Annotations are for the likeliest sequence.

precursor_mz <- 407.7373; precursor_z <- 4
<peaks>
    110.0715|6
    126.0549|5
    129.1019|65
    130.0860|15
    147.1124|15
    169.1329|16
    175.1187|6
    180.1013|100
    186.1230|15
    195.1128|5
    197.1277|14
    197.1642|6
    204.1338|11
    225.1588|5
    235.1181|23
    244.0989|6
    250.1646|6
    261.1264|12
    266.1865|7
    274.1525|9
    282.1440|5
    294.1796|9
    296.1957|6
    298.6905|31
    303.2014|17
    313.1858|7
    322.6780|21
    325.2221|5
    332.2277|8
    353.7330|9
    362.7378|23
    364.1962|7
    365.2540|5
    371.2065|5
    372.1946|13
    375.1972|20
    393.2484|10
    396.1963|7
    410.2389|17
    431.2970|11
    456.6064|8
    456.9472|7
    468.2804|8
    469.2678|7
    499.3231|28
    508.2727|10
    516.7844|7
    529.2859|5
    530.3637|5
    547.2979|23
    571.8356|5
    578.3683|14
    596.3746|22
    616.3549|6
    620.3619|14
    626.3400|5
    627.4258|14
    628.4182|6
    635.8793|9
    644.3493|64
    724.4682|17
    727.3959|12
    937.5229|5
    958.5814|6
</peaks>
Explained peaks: 147.11: y1, 204.13: y2, 303.20: y3, 499.32: y5, 250.16: y5^2, 596.37: y6, 298.69: y6^2, 958.58: y9, 571.84: y11^2, 620.36: y12^2, 195.11: b3^2, 516.78: b9^2, 129.10: y1-H2O, 130.09: y1-NH3, 186.12: y2-H2O, 225.16: b2-NH3, 325.22: b3-CH4SO, 371.21: b3-H2O, 372.19: b3-NH3, 508.27: b9-NH3^2, 282.14: internal-PPS, 294.18: internal-PPV, 296.20: internal-PVV, 313.19: internal-PSK, 393.25: internal-PPVV, 410.24: internal-PPSK, 547.30: internal-PSKPH, 644.35: internal-PPSKPH, 110.07: imm. H
Suggested sequence: KIM[Oxidation]PPSKPHPPVVGK
Probability: 99%
Other possibilities: none in contention
Elemental formula: C75H126N20O18S | Error: -4.8 ppm | From protein: Fibronectin type 3 and ankyrin repeat domains protein 1 (FANK1, Q8TC84) | Organism: Homo sapiens | Order not fixed by the main ion series: K1-M3, P5-S6, K7-H9, P11-V12

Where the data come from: The sample analysed here came from Homo sapiens. Frag. method: HCD.